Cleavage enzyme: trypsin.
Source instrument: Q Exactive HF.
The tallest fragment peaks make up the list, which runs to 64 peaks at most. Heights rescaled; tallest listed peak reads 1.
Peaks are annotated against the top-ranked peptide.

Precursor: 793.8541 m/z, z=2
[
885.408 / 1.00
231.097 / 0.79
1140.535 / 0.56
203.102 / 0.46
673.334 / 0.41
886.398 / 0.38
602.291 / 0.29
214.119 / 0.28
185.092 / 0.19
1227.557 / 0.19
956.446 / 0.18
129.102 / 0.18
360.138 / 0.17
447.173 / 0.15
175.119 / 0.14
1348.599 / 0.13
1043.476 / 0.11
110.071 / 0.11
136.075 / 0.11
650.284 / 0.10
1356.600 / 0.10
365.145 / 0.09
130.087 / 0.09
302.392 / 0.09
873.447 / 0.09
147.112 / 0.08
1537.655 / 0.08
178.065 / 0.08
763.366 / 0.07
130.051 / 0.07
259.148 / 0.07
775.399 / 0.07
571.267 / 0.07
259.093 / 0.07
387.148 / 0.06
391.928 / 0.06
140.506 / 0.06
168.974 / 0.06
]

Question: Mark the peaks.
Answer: y1 at 147.112, y5 at 602.291, y6 at 673.334, y8 at 885.408, y9 at 956.446, y10 at 1043.476, y11 at 1140.535, y12 at 1227.557, y13 at 1356.600, b2 at 231.097, b3 at 360.138, b4 at 447.173, y1-H2O at 129.102, y1-NH3 at 130.087, a2 at 203.102, int(SP) at 185.092, int(EE) at 259.093

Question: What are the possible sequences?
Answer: TEESPSAPDAPTC[Carbamidomethyl]PK (prob. 99%)